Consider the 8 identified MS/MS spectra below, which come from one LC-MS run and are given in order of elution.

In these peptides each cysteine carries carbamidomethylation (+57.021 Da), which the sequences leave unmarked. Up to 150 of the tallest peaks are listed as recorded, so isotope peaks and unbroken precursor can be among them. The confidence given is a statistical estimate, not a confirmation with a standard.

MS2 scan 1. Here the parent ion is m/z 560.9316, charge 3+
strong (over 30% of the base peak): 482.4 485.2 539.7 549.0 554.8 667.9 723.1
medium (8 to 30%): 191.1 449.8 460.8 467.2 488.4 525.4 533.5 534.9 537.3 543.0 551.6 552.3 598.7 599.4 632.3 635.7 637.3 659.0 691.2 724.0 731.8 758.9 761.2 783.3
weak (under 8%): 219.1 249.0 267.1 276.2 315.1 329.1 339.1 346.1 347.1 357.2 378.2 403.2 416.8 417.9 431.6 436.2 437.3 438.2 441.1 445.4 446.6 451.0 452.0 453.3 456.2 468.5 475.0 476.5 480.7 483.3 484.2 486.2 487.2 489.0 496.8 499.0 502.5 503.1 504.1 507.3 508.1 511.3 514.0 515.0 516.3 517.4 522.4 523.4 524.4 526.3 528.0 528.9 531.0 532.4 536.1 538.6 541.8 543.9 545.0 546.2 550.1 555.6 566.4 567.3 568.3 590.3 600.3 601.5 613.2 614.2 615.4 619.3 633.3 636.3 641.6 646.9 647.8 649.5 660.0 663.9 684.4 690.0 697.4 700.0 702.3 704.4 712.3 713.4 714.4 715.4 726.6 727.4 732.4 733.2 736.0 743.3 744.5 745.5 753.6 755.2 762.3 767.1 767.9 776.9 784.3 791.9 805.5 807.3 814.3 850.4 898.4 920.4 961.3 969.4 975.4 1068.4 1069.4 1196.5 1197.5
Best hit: AFQHEVAHEM[+15.9949]PPGSK
ID confidence: 99%
Chemical formula: C73H109N21O23S
Calculated mass: 1679.7726 Da
Precursor mass error: +0.2 ppm
Cleavages seen: 10 of 14
Observed mass: 1679.773 Da
Explained peaks:
ion	m/z
a2	191.1
b2	219.1
b3	347.1
y8(2+)	449.8
b8(2+)	460.8
b4-17 or y5-18	467.2
b4	484.2
y5	485.2
y5 iso1	486.2
y13(3+)	488.4
b9(2+)	525.4
y10(2+)	534.9
y14(3+)	537.3
precursor-18(3+)	554.8
b10(2+)	598.7
y11(2+)	599.4
b5	613.2
b5 iso1	614.2
y6	632.3
y6 iso1	633.3
y12-18(2+)	659.0
y12(2+)	667.9
b6	712.3
b6 iso1	713.4
y13(2+)	731.8
b14-18(2+)	758.9
y7	761.2
y7 iso1	762.3
b7	783.3
b7 iso1	784.3
y8	898.4
b8	920.4
y9	969.4
y10	1068.4
y10 iso1	1069.4
b10	1196.5

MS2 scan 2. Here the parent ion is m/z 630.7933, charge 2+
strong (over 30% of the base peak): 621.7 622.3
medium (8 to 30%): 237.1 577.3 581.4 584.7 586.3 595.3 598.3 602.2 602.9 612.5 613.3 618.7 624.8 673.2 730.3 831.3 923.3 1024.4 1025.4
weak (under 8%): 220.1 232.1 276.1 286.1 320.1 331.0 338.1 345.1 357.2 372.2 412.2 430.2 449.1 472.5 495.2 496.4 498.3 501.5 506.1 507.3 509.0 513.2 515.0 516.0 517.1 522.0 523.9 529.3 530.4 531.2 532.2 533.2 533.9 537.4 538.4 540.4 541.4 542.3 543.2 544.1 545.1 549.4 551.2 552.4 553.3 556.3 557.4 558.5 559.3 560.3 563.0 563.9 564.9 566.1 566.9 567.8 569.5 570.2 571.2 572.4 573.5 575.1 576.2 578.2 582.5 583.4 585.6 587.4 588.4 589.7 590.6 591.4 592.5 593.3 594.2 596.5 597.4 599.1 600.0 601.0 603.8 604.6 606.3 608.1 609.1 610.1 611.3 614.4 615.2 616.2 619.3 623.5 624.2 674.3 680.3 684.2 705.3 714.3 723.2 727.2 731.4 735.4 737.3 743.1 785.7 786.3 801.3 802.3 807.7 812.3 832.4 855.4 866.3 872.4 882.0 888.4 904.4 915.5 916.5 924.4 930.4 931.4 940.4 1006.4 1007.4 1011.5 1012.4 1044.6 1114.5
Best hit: VHTGERPYACA
ID confidence: 99%
Chemical formula: C53H81N17O17S
Calculated mass: 1259.5717 Da
Precursor mass error: +0.3 ppm
Cleavages seen: 7 of 10
Observed mass: 1259.572 Da
Explained peaks:
ion	m/z
b2	237.1
b3	338.1
y5 or y10(2+)	581.4
b10(2+)	586.3
precursor-18(2+)	621.7
b6	680.3
y6	737.3
y7	866.3
y8	923.3
y8 iso1	924.4
y9-18	1006.4
y9-18 iso1	1007.4
b9	1011.5
b9 iso1	1012.4
y9	1024.4
y9 iso1	1025.4

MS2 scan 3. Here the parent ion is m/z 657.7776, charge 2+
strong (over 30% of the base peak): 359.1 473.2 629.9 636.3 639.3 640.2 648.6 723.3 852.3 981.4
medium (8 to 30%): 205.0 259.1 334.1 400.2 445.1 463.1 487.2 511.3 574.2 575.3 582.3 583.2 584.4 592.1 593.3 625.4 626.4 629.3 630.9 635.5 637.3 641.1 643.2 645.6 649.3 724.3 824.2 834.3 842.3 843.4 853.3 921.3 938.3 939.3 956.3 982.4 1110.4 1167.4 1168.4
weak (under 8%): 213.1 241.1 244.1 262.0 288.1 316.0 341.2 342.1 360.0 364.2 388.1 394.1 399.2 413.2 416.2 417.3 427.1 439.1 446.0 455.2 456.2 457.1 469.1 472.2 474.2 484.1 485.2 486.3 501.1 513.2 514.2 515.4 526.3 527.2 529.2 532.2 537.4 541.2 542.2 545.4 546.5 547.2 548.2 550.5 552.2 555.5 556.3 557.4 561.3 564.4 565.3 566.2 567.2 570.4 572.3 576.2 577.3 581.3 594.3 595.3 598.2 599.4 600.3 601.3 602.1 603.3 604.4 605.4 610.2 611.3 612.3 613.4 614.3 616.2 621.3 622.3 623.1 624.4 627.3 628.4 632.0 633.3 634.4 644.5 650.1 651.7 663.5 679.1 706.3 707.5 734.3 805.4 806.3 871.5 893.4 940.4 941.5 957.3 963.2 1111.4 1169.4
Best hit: FGEEESYNPDK
ID confidence: 99%
Chemical formula: C57H79N13O23
Calculated mass: 1313.5412 Da
Precursor mass error: -0.4 ppm
Cleavages seen: 10 of 10
Observed mass: 1313.541 Da
Explained peaks:
ion	m/z
b2	205.0
y2-18	244.1
y2	262.0
b3-18	316.0
b3	334.1
y3	359.1
y3 iso1	360.0
b4-18	445.1
b4-18 iso1	446.0
y4-18	455.2
y4-17	456.2
b4	463.1
y4	473.2
y4 iso1	474.2
b5-18	574.2
b5	592.1
y5	636.3
y5 iso1	637.3
precursor-18(2+)	648.6
b6	679.1
y6	723.3
y6 iso1	724.3
b7-18	824.2
y7-18	834.3
b7	842.3
b7 iso1	843.4
y7	852.3
y7 iso1	853.3
b8-18	938.3
b8-17	939.3
b8-17 iso1	940.4
b8	956.3
b8 iso1	957.3
y8	981.4
y8 iso1	982.4
y9	1110.4
y9 iso1	1111.4
y10	1167.4
b10	1168.4
b10 iso1	1169.4

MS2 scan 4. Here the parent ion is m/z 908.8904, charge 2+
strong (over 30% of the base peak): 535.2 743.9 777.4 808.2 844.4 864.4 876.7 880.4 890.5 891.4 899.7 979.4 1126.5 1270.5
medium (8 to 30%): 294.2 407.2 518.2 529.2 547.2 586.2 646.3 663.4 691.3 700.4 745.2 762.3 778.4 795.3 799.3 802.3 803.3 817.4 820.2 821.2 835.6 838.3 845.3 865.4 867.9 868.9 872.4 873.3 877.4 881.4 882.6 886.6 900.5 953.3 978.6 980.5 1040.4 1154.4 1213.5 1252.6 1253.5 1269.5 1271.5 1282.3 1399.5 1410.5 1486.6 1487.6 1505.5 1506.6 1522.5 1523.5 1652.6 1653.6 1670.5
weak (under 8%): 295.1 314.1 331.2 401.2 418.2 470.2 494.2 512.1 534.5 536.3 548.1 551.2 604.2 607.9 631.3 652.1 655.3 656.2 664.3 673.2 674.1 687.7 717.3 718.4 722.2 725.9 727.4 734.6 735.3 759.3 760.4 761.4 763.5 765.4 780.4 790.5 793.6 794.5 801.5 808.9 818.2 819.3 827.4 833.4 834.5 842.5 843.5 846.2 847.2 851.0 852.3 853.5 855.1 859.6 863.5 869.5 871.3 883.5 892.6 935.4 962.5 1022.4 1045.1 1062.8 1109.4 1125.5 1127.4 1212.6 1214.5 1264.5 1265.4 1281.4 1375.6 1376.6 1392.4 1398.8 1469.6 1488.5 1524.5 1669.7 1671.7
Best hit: SNESEGSM[+15.9949]N[+0.9840]SNQQLFK
ID confidence: 99%
Chemical formula: C72H113N21O32S
Calculated mass: 1815.7581 Da
Precursor mass error: +4.5 ppm
Cleavages seen: 14 of 15
Observed mass: 1815.766 Da
Explained peaks:
ion	m/z
y2	294.2
b3-17	314.1
b3	331.2
b4-17	401.2
y3	407.2
b4	418.2
y4-17	518.2
b5-18	529.2
y4	535.2
y4 iso1	536.3
b5	547.2
b5 iso1	548.1
b6-18	586.2
b6	604.2
y5-17	646.3
y5	663.4
y5 iso1	664.3
b7-18	673.2
b7-17	674.1
b7	691.3
y12(2+)	700.4
y13(2+)	743.9
y6-17	760.4
y6	777.4
y6 iso1	778.4
y14(2+)	808.2
b8-18	820.2
b8	838.3
y7	864.4
precursor-18(2+)	899.7
b9-18	935.4
b9	953.3
y8-17	962.5
y8	979.4
y8 iso1	980.5
b10-18	1022.4
b10	1040.4
y9	1126.5
y9 iso1	1127.4
b11	1154.4
y10	1213.5
y10 iso1	1214.5
y11-18	1252.6
b12-18	1264.5
y11	1270.5
y11 iso1	1271.5
b12	1282.3
b13-18	1392.4
y12	1399.5
b13	1410.5
y13-17	1469.6
y13	1486.6
y13 iso1	1487.6
b14-18	1505.5
b14-17	1506.6
b14	1523.5
b14 iso1	1524.5
b15-18	1652.6
b15	1670.5
b15 iso1	1671.7

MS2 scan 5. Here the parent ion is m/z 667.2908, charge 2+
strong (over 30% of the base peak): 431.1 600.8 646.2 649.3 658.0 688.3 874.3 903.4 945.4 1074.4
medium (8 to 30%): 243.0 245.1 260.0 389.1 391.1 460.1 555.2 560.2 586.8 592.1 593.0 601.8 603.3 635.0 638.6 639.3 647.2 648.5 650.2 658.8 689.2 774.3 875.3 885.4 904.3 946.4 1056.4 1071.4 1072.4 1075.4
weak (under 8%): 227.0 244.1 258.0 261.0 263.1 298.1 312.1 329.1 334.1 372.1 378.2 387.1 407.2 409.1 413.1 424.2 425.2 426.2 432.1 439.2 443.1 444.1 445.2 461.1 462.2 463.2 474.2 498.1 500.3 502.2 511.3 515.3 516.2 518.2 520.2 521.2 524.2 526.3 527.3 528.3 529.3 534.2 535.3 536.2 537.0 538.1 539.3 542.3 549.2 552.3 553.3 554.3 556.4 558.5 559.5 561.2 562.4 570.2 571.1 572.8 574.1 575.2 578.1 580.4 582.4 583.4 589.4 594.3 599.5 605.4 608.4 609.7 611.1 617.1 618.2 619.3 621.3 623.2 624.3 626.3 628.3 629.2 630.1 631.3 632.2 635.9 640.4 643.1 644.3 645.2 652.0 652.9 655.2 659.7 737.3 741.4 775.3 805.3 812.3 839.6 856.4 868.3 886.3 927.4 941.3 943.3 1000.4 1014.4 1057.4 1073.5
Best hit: MQEAWKEPAED
ID confidence: 99%
Chemical formula: C57H84N14O21S
Calculated mass: 1332.5656 Da
Precursor mass error: +1.1 ppm
Cleavages seen: 9 of 10
Observed mass: 1332.567 Da
Explained peaks:
ion	m/z
b2-17	243.0
y2-18	245.1
b2	260.0
y2	263.1
y3	334.1
b3-17	372.1
b3	389.1
y4-18	413.1
y4	431.1
b4-17	443.1
b4-17 iso1	444.1
b4	460.1
b4 iso1	461.1
y5	560.2
y5 iso1	561.2
b10(2+)	600.8
b5-18	628.3
b5-17	629.2
b5	646.2
b5 iso1	647.2
precursor-18(2+)	658.0
y6	688.3
y6 iso1	689.2
b6	774.3
b6 iso1	775.3
y7	874.3
y7 iso1	875.3
b7-18	885.4
b7	903.4
b7 iso1	904.3
y8-18	927.4
y8	945.4
y8 iso1	946.4
b8	1000.4
y9-18	1056.4
b9	1071.4
b9 iso1	1072.4
y9	1074.4
y9 iso1	1075.4

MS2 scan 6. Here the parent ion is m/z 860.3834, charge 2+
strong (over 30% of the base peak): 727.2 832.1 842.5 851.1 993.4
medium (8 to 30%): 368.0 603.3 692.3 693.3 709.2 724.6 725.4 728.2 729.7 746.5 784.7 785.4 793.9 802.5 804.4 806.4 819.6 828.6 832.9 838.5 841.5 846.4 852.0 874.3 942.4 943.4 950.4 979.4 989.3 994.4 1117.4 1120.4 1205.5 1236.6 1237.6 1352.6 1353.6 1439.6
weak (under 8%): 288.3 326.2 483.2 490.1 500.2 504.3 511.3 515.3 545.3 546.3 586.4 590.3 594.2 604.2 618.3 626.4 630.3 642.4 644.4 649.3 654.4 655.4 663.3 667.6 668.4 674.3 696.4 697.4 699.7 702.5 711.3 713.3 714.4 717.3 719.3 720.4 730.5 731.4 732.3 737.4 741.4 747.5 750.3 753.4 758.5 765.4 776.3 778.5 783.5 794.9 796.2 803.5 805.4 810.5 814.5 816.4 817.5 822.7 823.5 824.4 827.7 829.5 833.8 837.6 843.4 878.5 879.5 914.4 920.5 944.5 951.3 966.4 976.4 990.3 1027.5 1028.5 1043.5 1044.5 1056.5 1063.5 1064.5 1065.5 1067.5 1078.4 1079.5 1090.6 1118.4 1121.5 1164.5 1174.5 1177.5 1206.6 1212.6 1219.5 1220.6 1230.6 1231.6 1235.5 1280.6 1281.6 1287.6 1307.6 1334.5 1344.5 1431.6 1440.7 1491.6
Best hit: VEFNLKDFPDFSM[+15.9949]D
ID confidence: 99%
Chemical formula: C78H110N16O26S
Calculated mass: 1718.7498 Da
Precursor mass error: +1.4 ppm
Cleavages seen: 12 of 13
Observed mass: 1718.752 Da
Explained peaks:
ion	m/z
y3	368.0
b4	490.1
y4	515.3
b5	603.3
b5 iso1	604.2
y6-18	709.2
b6-18	713.3
y6	727.2
y6 iso1	728.2
b6	731.4
b6 iso1	732.3
y12(2+)	746.5
b13(2+)	793.9
b7	846.4
precursor-18(2+)	851.1
y7	874.3
b8-17	976.4
y8	989.3
y8 iso1	990.3
b8	993.4
b8 iso1	994.4
b9	1090.6
y9	1117.4
y9 iso1	1118.4
b10	1205.5
b10 iso1	1206.6
y10-18	1212.6
y10	1230.6
y10 iso1	1231.6
y11	1344.5
b11	1352.6
b11 iso1	1353.6
b12	1439.6
b12 iso1	1440.7
y12	1491.6

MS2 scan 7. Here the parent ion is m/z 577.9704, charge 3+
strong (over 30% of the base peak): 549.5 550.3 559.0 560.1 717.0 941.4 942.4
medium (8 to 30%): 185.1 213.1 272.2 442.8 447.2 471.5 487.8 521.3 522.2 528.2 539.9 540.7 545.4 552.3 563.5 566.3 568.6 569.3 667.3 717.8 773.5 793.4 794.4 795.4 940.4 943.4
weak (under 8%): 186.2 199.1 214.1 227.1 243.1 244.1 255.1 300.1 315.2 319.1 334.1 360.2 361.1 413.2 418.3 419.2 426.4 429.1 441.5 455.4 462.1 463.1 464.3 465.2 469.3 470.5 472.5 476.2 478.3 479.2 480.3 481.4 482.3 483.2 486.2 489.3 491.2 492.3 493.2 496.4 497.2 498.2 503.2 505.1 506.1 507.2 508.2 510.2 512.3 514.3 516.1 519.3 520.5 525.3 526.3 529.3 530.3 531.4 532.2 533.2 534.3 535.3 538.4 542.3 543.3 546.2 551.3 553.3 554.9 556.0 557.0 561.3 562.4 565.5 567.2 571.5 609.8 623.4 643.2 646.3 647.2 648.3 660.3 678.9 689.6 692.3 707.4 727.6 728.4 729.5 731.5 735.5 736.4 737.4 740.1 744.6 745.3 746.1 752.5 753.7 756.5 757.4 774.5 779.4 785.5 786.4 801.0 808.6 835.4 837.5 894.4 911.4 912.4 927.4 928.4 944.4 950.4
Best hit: WIVDYIHIFGQGQR
ID confidence: 99%
Chemical formula: C82H118N22O20
Calculated mass: 1730.8893 Da
Precursor mass error: +0.1 ppm
Cleavages seen: 7 of 13
Observed mass: 1730.889 Da
Explained peaks:
ion	m/z
a2	272.2
b2	300.1
y3	360.2
y9(2+) or y5-17	528.2
y5	545.4
y5 iso1	546.2
y11(2+)	667.3
y6	692.3
y12(2+)	717.0
y13(2+)	773.5
b7	927.4

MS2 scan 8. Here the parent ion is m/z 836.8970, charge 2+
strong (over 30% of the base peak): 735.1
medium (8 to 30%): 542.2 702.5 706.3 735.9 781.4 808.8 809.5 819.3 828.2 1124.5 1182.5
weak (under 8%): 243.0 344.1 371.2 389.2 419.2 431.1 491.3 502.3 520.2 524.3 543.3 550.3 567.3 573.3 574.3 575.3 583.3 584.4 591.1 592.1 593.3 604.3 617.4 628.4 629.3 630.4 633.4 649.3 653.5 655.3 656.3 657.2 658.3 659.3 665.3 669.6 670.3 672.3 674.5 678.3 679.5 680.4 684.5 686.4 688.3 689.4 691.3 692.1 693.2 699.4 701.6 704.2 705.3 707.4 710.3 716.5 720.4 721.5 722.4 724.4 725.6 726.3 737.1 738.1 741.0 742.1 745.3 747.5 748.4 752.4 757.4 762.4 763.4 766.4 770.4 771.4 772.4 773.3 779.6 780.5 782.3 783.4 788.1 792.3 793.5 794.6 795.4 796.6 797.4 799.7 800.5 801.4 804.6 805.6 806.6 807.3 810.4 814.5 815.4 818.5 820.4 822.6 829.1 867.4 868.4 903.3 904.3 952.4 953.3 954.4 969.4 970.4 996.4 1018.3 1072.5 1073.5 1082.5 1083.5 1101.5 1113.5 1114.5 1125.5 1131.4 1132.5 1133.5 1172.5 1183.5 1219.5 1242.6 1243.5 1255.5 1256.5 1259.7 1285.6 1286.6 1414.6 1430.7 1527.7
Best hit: GFPECLQADICLHL
ID confidence: 99%
Chemical formula: C73H113N19O22S2
Calculated mass: 1671.7749 Da
Precursor mass error: +2.7 ppm
Cleavages seen: 8 of 13
Observed mass: 1671.779 Da
Explained peaks:
ion	m/z
y4-18	524.3
y4	542.2
y4 iso1	543.3
y5	655.3
y5 iso1	656.3
b6	704.2
y12(2+)	735.1
y6	770.4
y13(2+)	808.8
b8	903.3
b8 iso1	904.3
y8	969.4
y8 iso1	970.4
b9	1018.3
y9	1082.5
y9 iso1	1083.5
b10	1131.4
b10 iso1	1132.5
y10	1242.6
y10 iso1	1243.5

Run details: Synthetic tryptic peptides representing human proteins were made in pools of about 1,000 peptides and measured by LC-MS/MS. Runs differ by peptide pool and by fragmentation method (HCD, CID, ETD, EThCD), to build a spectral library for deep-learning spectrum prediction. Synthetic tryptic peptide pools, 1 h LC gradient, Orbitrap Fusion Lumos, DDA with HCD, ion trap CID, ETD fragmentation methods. Experimental condition: run type: standard; material: synthetic tryptic peptide pool. Fragmentation type: CID. Low-resolution MS/MS; allow 0.5 m/z on fragment masses. Material: synthetic peptides.